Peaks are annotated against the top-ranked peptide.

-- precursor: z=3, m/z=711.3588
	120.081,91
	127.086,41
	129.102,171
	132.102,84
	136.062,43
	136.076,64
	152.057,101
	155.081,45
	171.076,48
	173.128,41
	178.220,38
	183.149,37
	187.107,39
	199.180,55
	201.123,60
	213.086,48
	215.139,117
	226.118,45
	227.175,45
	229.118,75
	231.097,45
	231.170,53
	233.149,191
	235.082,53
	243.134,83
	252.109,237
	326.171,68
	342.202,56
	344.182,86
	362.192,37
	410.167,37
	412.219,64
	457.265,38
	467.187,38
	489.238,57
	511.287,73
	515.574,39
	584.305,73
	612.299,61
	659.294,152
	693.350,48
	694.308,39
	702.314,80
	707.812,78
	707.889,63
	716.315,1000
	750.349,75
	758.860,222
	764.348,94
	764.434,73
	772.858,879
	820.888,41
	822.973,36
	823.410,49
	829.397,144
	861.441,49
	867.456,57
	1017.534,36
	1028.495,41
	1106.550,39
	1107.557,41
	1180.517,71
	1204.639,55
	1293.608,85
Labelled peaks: 132.102 y1; 233.149 y2; 362.192 y3; 252.109 b2; 1028.495 b9; 659.294 b12(2+); 716.315 b13(2+); 772.858 b14(2+); 829.397 b15(2+); 215.139 y2-H2O; 344.182 y3-H2O; 457.265 y4-H2O; 235.082 b2-NH3; 764.348 b14-NH3(2+); 820.888 b15-NH3(2+); 173.128 VT-CO internal; 199.180 II-CO internal; 201.123 VT internal; 213.086 ET-H2O internal; 227.175 II internal; 231.097 ET internal; 243.134 IE internal
Suggested sequence: NHPVTHVDQSSDNIIIETL [near certain]
Modified residues: none; Molecular formula: C91H146N26O33; Error: +0.0 ppm; Matched intensity: 57%; Bonds covered: 9 of 18; From protein: Amine oxidase [flavin-containing] A (MAOA, P21397); Residues: 241-259; Order taken from the database: N1-H2, P3-Q9, S10-D12

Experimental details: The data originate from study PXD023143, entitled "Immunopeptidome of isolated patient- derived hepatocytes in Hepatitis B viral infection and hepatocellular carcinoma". The sample was sourced from Homo sapiens. Conditions of this sample: extract: HLA-I bound peptides (immunoprecipitation). The peptides under study were measured in the absence of a protease digestion step. Acquisition: HCD on Orbitrap Fusion Lumos.